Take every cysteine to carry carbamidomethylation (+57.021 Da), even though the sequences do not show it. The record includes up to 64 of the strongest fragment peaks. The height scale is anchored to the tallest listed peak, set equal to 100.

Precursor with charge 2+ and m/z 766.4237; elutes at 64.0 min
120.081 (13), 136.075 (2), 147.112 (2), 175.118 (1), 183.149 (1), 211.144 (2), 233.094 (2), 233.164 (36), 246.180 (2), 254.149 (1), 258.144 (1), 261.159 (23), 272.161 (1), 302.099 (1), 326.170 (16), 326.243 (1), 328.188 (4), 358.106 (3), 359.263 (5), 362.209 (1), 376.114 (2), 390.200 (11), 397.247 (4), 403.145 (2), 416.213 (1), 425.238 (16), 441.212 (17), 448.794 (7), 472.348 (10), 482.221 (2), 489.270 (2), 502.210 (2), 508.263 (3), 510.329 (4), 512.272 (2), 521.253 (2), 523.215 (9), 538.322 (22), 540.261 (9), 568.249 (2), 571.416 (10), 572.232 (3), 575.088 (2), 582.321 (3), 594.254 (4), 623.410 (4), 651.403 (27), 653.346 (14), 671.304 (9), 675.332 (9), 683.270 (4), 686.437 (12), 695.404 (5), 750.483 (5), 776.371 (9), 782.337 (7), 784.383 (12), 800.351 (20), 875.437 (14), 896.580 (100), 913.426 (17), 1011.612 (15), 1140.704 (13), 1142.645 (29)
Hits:
1. FLEMDPLDVLLVK - near certain, 99%
PTMs: none; Chemical formula: C72H118N14O20S; Monoisotopic mass: 1530.8368 Da; Matched intensity: 62%; Backbone bonds with an ion: 10 of 12; Precursor neutral mass: 1530.833 Da; Residues the ladder does not order: F1-L2, P6-L7
Interpreted peaks:
147.112 → y1
246.180 → y2
359.263 → y3
472.348 → y4
571.416 → y5
686.437 → y6
896.580 → y8
448.794 → y8^2+
1011.612 → y9
1142.645 → y10
261.159 → b2
390.200 → b3
233.164 → a2
362.209 → a3
183.149 → int. PL-CO
211.144 → int. PL
326.170 → int. DPL
326.243 → int. VLL
328.188 → int. LDV
358.106 → int. EMD-H2O
376.114 → int. EMD
425.238 → int. PLDV
538.322 → int. PLDVL
651.403 → int. PLDVLL
120.081 → imm(F)

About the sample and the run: The sample was obtained from Polytomella sp. SAG 198.80. The sample: strain: SAG 198.80; material: cells; medium: HAP medium with acetate (1 gC/L); time: exponential growth phase. Digested with trypsin. Instrument of acquisition: Q Exactive HF.